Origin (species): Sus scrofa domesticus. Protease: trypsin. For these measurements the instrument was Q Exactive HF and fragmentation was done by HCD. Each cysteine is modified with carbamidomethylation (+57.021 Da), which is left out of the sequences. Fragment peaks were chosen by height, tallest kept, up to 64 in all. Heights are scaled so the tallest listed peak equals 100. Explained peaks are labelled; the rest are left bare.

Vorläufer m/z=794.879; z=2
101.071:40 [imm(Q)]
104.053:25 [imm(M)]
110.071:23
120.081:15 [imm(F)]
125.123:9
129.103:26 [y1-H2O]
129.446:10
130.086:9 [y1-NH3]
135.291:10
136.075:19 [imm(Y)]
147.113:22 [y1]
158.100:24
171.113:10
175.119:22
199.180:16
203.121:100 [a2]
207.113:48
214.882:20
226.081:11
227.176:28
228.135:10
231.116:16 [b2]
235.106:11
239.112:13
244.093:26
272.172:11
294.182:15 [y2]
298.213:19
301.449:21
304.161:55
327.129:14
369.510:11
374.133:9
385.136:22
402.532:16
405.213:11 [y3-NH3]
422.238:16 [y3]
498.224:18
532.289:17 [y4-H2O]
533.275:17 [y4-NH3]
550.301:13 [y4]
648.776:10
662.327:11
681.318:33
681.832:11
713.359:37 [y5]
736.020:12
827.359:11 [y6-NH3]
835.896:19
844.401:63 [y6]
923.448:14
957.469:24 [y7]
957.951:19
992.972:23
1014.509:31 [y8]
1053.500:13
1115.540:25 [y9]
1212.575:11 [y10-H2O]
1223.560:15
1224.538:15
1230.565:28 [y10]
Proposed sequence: MVQDTGLMYQQFK [99%]
Modified residues: none; Backbone bonds with an ion: 11 of 12; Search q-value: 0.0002